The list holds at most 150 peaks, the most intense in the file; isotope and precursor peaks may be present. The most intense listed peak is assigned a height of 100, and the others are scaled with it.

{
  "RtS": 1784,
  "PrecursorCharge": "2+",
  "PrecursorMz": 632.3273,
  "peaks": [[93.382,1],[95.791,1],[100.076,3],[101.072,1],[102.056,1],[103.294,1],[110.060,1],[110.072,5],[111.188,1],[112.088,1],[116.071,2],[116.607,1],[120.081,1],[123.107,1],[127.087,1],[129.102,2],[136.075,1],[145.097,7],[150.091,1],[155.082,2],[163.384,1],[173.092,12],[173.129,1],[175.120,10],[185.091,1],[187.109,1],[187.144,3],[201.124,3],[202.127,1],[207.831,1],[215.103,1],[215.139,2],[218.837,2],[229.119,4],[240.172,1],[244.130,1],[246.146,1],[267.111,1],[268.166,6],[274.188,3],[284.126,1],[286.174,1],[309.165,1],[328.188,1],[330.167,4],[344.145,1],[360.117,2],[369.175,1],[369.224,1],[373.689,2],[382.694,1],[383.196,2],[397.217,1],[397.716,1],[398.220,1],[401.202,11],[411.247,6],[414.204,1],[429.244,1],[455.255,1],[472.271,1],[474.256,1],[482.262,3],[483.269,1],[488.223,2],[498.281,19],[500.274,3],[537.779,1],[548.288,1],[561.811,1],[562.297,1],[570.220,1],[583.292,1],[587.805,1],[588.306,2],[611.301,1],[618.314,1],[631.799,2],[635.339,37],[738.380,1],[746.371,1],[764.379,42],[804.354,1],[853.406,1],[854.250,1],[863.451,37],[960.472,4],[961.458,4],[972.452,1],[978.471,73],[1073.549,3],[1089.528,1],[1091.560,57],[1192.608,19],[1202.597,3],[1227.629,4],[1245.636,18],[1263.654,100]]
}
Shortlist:
1. ATIDVEHSHVR | firm
Monoisotopic mass: 1262.6367 Da | Precursor mass error: +2.6 ppm | Matched intensity: 88% | Cleavages seen: 10 of 10 | Source protein: Ras-related GTP-binding protein A (RRAGA, Q7L523) | Protein positions: 41-51 | Taxon: Homo sapiens
Fragment matches: immonium E (102.056), immonium H (110.072), immonium R-NH3 (112.088), a2 (145.097), b2-H2O (155.082), b2 (173.092), y1 (175.120), internal DV-CO (187.109), internal TI-CO (187.144), internal ID-CO (201.124), internal ID-CO M+1 (202.127), internal DV (215.103), internal TI (215.139), internal ID (229.119), internal EH (267.111), b3-H2O (268.166), y2 (274.188), b3 (286.174), y5-H2O++ (309.165), internal IDV (328.188), internal TID (330.167), internal DVE (344.145), y6-H2O++ (373.689), y6++ (382.694), b4-H2O (383.196), b4 (401.202), y3 (411.247), b5-H2O (482.262), b5-H2O M+1 (483.269), y4 (498.281), b5 (500.274), y10-H2O++ (587.805), b6-H2O (611.301), y5-NH3 (618.314), y5 (635.339), y6-H2O (746.371), y6 (764.379), b8 (853.406), y7 (863.451), y8-H2O (960.472), y8-NH3 (961.458), b9-H2O (972.452), y8 (978.471), y9-H2O (1073.549), b10 (1089.528), y9 (1091.560), y10 (1192.608), precursor (1263.654)

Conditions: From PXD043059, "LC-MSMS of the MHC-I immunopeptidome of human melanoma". Sample origin: Homo sapiens. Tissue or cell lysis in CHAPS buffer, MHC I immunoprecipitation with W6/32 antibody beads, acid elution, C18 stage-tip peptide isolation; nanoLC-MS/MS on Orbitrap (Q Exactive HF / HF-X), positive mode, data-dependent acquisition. No digest: the peptides were measured without adding a protease.